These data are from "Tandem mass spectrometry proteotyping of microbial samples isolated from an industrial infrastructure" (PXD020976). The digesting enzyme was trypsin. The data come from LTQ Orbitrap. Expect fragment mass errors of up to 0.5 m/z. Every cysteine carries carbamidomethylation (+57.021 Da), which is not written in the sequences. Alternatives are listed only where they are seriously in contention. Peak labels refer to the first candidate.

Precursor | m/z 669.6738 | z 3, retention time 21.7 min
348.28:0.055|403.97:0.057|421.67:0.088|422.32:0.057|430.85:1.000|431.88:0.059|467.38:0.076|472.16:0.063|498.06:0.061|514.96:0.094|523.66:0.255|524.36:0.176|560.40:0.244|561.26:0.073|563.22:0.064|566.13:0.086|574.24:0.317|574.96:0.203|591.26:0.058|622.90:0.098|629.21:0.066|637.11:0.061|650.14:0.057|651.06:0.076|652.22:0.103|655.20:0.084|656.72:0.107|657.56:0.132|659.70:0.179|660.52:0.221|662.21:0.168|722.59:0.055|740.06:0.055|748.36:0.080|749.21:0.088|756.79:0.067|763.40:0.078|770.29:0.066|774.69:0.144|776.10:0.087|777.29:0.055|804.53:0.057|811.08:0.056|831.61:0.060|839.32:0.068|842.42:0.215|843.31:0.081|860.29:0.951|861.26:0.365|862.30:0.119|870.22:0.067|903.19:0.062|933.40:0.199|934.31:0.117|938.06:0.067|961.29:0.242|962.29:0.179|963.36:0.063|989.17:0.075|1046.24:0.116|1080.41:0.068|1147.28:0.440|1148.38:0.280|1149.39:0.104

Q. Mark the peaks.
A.
  574.96 y5
  662.21 y6
  860.29 y8
  430.85 y8^2
  1046.24 y9
  523.66 y9^2
  722.59 y13^2
  563.22 b5
  961.29 b9
  1147.28 b10
  574.24 b10^2
  622.90 b11^2
  774.69 b14^2
  861.26 y8 13C
  962.29 b9 13C
  1148.38 b10 13C

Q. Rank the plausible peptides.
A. GKDVYLGDIWPTSDEIAK
ID confidence: 99%